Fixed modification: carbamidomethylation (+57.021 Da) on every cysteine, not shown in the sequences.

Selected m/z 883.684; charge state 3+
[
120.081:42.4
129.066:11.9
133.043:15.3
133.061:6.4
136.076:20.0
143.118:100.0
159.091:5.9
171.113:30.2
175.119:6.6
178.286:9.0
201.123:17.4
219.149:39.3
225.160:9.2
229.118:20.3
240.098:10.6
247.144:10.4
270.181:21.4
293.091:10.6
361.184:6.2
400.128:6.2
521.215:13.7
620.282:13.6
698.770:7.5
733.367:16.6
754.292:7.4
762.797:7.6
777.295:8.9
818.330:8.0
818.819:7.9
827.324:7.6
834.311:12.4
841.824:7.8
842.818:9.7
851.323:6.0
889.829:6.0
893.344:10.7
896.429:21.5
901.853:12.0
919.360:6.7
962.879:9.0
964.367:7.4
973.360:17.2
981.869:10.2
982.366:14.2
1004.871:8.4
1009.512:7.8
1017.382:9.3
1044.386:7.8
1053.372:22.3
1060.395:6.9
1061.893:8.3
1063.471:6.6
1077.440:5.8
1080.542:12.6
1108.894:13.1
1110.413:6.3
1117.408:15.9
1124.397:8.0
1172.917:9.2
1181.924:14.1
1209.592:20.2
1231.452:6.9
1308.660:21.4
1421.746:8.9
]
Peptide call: no reliable match
Precursor neutral mass: 2648.030 Da

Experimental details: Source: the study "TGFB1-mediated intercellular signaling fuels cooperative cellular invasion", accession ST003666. Source organism: Homo sapiens. Sample details: material: conditioned medium; strain: follower subpopulation. The proteins underwent trypsin digestion. Instrument used: Thermo Orbitrap Fusion Lumos Tribrid. Fragmentation used: HCD.